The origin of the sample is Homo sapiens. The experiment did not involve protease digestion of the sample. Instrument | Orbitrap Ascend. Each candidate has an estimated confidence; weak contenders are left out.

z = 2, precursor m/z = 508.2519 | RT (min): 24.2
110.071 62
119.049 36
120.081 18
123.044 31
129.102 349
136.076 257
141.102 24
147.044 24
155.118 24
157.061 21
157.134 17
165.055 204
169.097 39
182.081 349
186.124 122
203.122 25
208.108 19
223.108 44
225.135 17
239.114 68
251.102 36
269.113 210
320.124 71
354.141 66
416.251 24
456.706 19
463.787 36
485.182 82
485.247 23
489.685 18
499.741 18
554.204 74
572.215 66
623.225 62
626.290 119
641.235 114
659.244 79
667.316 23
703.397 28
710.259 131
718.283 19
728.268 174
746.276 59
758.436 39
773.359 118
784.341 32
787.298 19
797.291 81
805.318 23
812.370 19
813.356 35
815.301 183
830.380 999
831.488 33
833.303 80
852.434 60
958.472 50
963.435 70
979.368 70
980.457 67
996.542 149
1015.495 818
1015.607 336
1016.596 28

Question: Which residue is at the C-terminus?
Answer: Y = tyrosine.

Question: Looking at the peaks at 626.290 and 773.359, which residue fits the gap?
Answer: The spacing of 147.069 matches phenylalanine (F), whose residue mass is 147.068.

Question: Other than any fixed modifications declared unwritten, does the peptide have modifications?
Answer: Nope.

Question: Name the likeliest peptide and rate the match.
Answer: GKGFSRNSY
Certainty: 99%

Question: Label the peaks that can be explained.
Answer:
- immonium F, 120.081
- immonium Y, 136.076
- b2-17, 169.097
- y1, 182.081
- b2, 186.124
- b3-18, 225.135
- y2-18, 251.102
- y2, 269.113
- precursor-17(2+), 499.741
- y5, 626.290
- y6, 773.359
- y7-18, 812.370
- y7-17, 813.356
- y7, 830.380
- y8, 958.472
- precursor, 1015.495
Looks chimeric with: HTDMSSSSY/2 at m/z 507.70, with b2 239.114, b3 354.141, b4 485.182, b5 572.215, b6 659.244, b7 746.276